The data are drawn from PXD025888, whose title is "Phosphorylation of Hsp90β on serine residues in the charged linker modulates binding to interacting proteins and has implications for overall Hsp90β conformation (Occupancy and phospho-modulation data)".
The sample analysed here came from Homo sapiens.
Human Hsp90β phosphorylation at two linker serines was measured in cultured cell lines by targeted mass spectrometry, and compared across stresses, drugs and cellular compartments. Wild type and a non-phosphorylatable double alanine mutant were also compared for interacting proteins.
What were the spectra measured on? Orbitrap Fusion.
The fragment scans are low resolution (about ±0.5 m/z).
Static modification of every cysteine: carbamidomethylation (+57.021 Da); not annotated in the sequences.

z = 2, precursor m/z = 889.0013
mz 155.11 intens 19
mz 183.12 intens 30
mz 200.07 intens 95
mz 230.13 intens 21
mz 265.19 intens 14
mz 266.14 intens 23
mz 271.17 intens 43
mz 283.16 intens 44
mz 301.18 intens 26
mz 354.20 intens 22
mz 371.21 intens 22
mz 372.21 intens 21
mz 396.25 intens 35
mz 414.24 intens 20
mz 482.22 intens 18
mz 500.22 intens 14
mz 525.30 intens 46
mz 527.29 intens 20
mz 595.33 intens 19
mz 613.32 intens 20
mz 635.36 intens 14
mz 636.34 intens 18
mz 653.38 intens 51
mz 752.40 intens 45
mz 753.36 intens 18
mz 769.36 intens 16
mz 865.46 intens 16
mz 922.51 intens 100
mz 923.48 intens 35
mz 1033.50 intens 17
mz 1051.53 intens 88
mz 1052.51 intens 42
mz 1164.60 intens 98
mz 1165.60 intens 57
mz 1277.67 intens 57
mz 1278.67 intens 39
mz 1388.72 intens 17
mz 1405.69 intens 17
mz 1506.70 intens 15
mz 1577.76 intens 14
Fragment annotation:
ion	m/z
y1	155.11
b2-17	183.12
b2	200.07
y2-18	265.19
y2-17	266.14
b3	271.17
y2	283.16
b4-18	354.20
y3	396.25
b5-18	482.22
b5	500.22
y4	525.30
b6-18	595.33
b6	613.32
y5-18	635.36
y5-17	636.34
y5	653.38
y6	752.40
y6 M+1	753.36
y7	865.46
y8	922.51
y8 M+1	923.48
y9-18	1033.50
y9	1051.53
y9 M+1	1052.51
y10	1164.60
y10 M+1	1165.60
y11	1277.67
y11 M+1	1278.67
y12-17	1388.72
y12	1405.69
y13	1506.70
y14	1577.76
Match: AQATQLLEGLVQELQK[Label:13C(6)15N(2)] - almost certain
Modified residues: a heavy SILAC label on K16
Calculated monoisotopic mass: 1775.9873 Da
Error: +0.4 ppm
Matched intensity: 89%
Protein match: Signal transducer and activator of transcription 5A (STAT5A, P42229)
Location: 55-70
Organism: Homo sapiens
Precursor neutral mass: 1775.988 Da
Residues the ladder does not order: A1-Q2